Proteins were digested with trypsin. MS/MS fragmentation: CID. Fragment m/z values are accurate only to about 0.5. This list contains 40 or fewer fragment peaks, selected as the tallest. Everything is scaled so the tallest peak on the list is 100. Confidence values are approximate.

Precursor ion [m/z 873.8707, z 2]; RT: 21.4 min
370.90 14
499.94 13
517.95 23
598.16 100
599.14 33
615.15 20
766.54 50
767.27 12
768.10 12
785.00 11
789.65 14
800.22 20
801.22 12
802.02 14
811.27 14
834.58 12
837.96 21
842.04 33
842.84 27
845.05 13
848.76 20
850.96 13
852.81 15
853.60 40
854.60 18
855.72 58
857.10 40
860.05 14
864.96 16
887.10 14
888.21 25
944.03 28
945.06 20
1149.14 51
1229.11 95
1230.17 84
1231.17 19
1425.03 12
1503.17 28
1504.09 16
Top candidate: SGN[Deamidated]EEPTSGSSDPQEPK
How sure: 90%
Formula: C69H107N19O34
Mass error: +2.3 ppm
Share of listed intensity explained: 60%
Bond coverage: 7 of 16
Observed mass: 1745.727 Da
Matched peaks: 370.90 (b4-H2O+); 499.94 (b5-H2O+); 517.95 (b5+); 598.16 (y5+); 599.14 (y5+ M+1); 615.15 (b6+ or y12++); 785.00 (b8-H2O+); 800.22 (y7+); 801.22 (y7+ M+1); 802.02 (y15++); 842.04 (b9-H2O+); 860.05 (b9+); 864.96 (parent-H2O++); 887.10 (y8+); 944.03 (y9+); 945.06 (y9+ M+1); 1149.14 (b12+); 1229.11 (y12+); 1230.17 (y12+ M+1); 1503.17 (b15+); 1504.09 (b15+ M+1)